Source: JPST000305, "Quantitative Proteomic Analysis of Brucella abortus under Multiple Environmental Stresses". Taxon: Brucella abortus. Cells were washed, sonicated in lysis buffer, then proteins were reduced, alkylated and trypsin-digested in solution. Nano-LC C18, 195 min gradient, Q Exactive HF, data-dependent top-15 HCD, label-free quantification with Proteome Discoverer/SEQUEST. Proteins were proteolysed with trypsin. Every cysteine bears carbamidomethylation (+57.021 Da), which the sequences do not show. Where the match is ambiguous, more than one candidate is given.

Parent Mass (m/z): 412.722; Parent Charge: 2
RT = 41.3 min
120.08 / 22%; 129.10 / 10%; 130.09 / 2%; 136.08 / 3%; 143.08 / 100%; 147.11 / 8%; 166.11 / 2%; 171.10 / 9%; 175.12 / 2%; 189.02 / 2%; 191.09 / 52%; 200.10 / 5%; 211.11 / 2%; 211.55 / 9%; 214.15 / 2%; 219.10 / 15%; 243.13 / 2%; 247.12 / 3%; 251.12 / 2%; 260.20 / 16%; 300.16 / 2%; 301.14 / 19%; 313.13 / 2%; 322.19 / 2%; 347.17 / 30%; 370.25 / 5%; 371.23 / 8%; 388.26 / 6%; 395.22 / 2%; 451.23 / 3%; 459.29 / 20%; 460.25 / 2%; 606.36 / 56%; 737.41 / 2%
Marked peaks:
* 147.11 = y1+ +K
* 260.20 = y2+ +L
* 388.26 = y3+ +Q
* 459.29 = y4+ +A
* 606.36 = y5+ +F
* 737.41 = y6+ +M
* 129.10 = y1-H2O+
* 130.09 = y1-NH3+
* 370.25 = y3-H2O+
* 371.23 = y3-NH3+
* 191.09 = a2+
* 200.10 = int. AQ
* 347.17 = int. FAQ
* 120.08 = imm F
Sequence: SMFAQLK [0.99]
Mods: none | Chemical formula: C37H61N9O10S | Calculated monoisotopic mass: 823.4262 Da | Backbone bonds with an ion: 6 of 6 | Protein match: D-isomer specific 2-hydroxyacid dehydrogenase family protein (BruAb1_0005, Q57G06) | Organism: Brucella abortus | Peptide ends: one end was not made by the enzyme | Residues the ladder does not order: none